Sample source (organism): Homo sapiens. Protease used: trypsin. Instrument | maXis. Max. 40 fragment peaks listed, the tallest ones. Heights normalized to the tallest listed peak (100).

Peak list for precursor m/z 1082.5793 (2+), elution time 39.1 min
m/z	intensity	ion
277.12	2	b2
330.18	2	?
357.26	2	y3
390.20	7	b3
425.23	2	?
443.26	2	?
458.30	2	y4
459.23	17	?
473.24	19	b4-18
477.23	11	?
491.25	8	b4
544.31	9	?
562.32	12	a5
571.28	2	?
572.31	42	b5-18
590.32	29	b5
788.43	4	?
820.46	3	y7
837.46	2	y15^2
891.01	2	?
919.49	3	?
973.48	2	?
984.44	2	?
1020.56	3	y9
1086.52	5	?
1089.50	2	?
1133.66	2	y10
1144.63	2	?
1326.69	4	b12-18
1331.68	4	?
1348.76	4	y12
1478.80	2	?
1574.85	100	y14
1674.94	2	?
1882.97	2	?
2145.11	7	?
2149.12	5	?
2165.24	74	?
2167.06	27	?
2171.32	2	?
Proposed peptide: FEITVPESQLTVSQFTLPK
Estimated confidence: firm
Mods: none; Molecular formula: C100H158N22O31; Theoretical neutral mass: 2163.1463 Da; Error: -1.1 ppm; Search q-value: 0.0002; Cleavage: one end was not made by the enzyme; Residues whose order the peaks leave open: F1-E2, P6-E7, S8-Q9, T11-V12, S13-F15, L17-K19